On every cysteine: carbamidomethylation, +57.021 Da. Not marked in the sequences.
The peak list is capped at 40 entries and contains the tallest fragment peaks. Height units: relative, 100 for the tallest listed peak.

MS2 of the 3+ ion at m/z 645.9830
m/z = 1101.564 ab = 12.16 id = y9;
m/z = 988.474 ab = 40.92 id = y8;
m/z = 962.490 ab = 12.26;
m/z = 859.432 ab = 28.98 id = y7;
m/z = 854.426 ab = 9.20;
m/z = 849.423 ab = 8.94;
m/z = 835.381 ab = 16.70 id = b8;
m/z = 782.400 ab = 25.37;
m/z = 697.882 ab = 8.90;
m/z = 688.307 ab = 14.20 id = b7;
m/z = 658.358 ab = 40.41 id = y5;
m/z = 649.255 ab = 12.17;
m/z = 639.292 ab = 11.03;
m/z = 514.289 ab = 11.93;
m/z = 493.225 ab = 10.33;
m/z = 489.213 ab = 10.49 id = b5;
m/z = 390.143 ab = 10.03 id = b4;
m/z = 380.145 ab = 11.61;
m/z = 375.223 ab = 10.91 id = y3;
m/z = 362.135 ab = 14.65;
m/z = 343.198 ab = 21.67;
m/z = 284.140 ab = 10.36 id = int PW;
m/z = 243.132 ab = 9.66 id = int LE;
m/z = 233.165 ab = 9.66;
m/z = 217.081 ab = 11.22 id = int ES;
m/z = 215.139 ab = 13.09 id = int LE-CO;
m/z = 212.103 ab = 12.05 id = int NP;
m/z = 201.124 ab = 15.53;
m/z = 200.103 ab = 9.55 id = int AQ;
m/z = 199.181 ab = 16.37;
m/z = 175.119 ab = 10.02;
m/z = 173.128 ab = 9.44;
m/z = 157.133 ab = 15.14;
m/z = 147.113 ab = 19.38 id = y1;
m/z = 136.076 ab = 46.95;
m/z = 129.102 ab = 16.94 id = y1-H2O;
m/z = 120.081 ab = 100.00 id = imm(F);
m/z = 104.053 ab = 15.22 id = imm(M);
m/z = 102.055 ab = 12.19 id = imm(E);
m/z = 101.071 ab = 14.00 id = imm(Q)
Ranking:
1) NGM[Oxidation]AVAQFLESNPWVEK (prob. 0.99)
Mods: oxidation on M3
Chemical formula: C86H130N22O27S
Theoretical neutral mass: 1934.9196 Da
Error: +3.9 ppm
Intensity explained: 60%
Source protein: Cystathionine gamma-lyase (CTH, P32929)
Position in protein: 272-288
Organism: Homo sapiens
Residues the ladder does not order: N1-A4, A6-Q7, S11-N12, P13-W14, V15-E16

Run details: Species: Homo sapiens. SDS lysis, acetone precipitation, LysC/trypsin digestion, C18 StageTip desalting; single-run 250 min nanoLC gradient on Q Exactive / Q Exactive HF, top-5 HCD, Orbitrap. Sample details: material: cell line; strain: OVISE. The protein sample was treated with trypsin for digestion. Precursors were fragmented using HCD.